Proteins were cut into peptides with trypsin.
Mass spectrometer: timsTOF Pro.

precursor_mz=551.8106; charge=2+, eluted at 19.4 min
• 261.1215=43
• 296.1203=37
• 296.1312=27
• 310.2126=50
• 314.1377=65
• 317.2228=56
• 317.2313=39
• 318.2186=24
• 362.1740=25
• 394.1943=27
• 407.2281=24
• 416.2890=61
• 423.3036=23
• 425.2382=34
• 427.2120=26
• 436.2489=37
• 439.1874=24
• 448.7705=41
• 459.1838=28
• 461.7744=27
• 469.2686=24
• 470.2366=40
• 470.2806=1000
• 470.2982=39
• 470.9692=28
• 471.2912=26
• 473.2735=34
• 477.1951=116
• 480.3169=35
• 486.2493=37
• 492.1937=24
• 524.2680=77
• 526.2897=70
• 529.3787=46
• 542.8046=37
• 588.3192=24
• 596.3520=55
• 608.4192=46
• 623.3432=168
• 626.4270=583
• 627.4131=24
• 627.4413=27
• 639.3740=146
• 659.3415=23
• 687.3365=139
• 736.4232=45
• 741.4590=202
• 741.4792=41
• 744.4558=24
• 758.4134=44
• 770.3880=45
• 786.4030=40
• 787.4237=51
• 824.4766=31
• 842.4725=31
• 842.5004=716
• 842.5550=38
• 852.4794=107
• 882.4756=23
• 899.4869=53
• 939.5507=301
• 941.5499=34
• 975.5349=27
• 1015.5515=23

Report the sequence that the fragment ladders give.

The precursor, m/z 551.8106 with charge state 2+, has neutral mass 1101.607 Da.

y series | from C-terminus | start H2O + H+ (19.018):
y 317.2228: +298.2050 = a gap that this step does not resolve
y 416.2890: +99.0662 = V
y 529.3787: +113.0897 = L/I
y 626.4270: +97.0483 = P
y 741.4590: +115.0320 = D
y 842.5004: +101.0414 = T
y 939.5507: +97.0503 = P
Step from the last y ion to MH+: 163.06 = Y

b-ion ladder, read starting at the N-terminus, from a single proton (1.007):
b2 261.1215: +260.1142 = a gap that could be L/I + M(+15.99), or P + Y
b3 362.1740: +101.0525 = T
b4 477.1951: +115.0211 = D
b6 687.3365: +210.1414 = a gap that could be L/I + P
b7 786.4030: +99.0665 = V
b8 899.4869: +113.0839 = L/I
Step from the last b ion to MH+ less water: 185.12 = a gap that could be G + K

These singly charged ions give only part of the sequence: YPTDPLVL[gap 185.12]. L stands for leucine or isoleucine, which have the same mass.

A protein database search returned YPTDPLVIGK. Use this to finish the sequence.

GK accounts for the 185.12 gap (calc. 185.116).
The whole peptide comes to 1101.607 Da, against 1101.607 measured.

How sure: 0.99
What each peak is:
- b2, 261.1215
- internal PLV, 310.2126
- internal PTD, 314.1377
- y3, 317.2228
- b3, 362.1740
- y4, 416.2890
- internal DPLV, 425.2382
- b4-18, 459.1838
- y9-17^2+, 461.7744
- y9^2+, 470.2806
- b4, 477.1951
- internal PLVIG, 480.3169
- y5, 529.3787
- precursor-18^2+, 542.8046
- internal PTDPLV, 623.3432
- y6, 626.4270
- a6, 659.3415
- b6, 687.3365
- y7, 741.4590
- a7, 758.4134
- b7, 786.4030
- y8-18, 824.4766
- y8, 842.5004
- b8, 899.4869
- y9, 939.5507